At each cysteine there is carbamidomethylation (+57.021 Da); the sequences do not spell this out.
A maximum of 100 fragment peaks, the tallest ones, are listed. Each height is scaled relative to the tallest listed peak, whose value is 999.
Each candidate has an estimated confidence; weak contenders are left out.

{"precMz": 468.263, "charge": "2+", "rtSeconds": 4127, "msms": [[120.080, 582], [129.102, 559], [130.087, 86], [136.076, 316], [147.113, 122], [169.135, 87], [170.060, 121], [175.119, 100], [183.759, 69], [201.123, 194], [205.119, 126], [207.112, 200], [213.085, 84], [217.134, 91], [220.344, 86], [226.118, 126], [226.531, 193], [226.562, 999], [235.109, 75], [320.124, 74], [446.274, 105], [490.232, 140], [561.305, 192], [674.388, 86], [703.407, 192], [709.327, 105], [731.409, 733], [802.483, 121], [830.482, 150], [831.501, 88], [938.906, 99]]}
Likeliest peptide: KLGFDLGVS, very strong
Modifications: none
Molecular formula: C43H70N10O13
Share of listed intensity explained: 34%
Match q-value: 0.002
Protein match: 8-amino-7-ketopelargonate synthase (CBS1_05690, A0ABX5QS44)
Location: 313-321
Termini: one end was not made by the enzyme
Ion assignments: 205.119 = y2 +VS; 446.274 = b4; 561.305 = b5 +D; 674.388 = b6 +L; 731.409 = b7 +G; 830.482 = b8 +V; 802.483 = a8; 320.124 = int(GFD); 120.080 = imm. F

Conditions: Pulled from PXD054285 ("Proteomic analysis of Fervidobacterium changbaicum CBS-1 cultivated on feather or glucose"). Sample source (organism): Fervidobacterium changbaicum. Experimental condition: strain: CBS-1; genome: CP026721. Enzymatic digestion was performed using trypsin. MS instrument: Orbitrap Exploris 480.